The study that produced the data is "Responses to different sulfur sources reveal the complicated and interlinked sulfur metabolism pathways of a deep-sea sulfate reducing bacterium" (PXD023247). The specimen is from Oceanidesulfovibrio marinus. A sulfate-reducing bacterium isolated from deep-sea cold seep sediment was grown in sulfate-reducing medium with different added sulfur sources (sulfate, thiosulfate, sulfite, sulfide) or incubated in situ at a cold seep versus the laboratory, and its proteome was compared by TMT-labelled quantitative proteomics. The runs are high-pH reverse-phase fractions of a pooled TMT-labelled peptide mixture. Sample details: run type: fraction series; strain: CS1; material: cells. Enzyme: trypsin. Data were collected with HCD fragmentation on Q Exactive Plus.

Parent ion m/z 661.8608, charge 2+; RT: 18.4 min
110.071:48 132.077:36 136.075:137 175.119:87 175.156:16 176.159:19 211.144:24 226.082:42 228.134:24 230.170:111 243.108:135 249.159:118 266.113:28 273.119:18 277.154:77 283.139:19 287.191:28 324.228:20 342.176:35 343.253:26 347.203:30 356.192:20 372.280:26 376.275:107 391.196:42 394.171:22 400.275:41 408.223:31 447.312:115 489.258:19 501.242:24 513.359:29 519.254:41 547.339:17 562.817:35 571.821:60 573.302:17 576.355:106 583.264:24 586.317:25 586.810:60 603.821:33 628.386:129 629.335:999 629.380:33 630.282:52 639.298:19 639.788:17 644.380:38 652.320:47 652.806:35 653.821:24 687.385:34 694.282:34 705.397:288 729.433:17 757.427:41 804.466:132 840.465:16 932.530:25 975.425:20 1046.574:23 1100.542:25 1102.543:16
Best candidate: YLNQVEEAK[TMT6plex]
Confidence: almost certain
Modifications: a TMT 6/10/11-plex tag on K9
Elemental formula: C56[13C]4H96N13[15N]O19
Calculated monoisotopic mass: 1321.7081 Da
Precursor mass error: -0.8 ppm
Intensity explained: 37%
Bond coverage: 7 of 8
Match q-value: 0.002
Organism: Oceanidesulfovibrio marinus
Measured neutral mass: 1321.707 Da
Order taken from the database: Y1-L2
Labelled peaks: 705.397 (y4), 136.075 (imm(Y)), 804.466 (y5), 249.159 (a2), 447.312 (y2), 230.170 (whole tag), 376.275 (y1), 576.355 (y3), 277.154 (b2), 571.821 (y8-NH3(2+)), 391.196 (b3), 519.254 (b4), 342.176 (int. NQV), 687.385 (y4-H2O), 932.530 (y6), 501.242 (b4-H2O), 1046.574 (y7), 356.192 (int. LNQ)